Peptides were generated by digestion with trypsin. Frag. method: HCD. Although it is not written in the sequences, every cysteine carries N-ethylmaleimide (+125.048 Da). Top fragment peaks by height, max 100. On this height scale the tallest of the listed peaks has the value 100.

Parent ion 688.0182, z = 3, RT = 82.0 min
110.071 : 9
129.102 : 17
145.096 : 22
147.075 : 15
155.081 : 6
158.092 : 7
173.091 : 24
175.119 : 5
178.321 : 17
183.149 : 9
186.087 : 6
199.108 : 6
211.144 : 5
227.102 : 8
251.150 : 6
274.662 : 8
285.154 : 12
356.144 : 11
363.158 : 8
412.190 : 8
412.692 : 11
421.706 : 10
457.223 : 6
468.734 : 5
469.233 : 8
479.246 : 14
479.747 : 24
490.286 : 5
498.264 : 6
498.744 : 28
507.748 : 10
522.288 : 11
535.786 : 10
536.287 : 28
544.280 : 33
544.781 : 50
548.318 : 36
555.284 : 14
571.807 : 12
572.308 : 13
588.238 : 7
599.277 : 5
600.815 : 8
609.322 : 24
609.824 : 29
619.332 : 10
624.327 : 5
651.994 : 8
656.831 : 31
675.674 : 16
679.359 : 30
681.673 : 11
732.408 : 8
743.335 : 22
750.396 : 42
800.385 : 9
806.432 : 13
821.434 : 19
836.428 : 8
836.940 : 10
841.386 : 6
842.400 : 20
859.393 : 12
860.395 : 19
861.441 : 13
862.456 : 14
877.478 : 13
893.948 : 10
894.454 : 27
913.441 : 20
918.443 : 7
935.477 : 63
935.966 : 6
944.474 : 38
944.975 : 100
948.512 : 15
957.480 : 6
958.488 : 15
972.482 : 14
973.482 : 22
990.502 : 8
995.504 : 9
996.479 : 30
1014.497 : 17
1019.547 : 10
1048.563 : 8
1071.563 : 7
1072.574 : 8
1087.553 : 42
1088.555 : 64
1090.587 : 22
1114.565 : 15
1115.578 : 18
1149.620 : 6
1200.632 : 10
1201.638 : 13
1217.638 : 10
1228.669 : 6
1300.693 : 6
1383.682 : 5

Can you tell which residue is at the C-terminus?
Arginine (R).

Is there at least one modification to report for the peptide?
Modifications to report: none.

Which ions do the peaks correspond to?
- y1, 175.12
- y4, 548.32
- y4^2, 274.66
- y5, 679.36
- y6, 750.40
- y7, 821.43
- y8, 935.48
- y9, 1048.56
- b2, 251.15
- b6, 743.34
- b7, 842.40
- b7^2, 421.71
- b8, 913.44
- b8^2, 457.22
- b9, 1014.50
- b9^2, 507.75
- b12^2, 656.83
- b13, 1383.68
- b17^2, 944.47
- y1-NH3, 158.09
- y8-NH3, 918.44
- b9-H2O, 996.48
- b9-H2O^2, 498.74
- b10-H2O^2, 555.28
- immonium H, 110.07

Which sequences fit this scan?
HITFDEVATLNAAMPYIR [99%]

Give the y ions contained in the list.
y1, y4, y5, y6, y7, y8 and y9.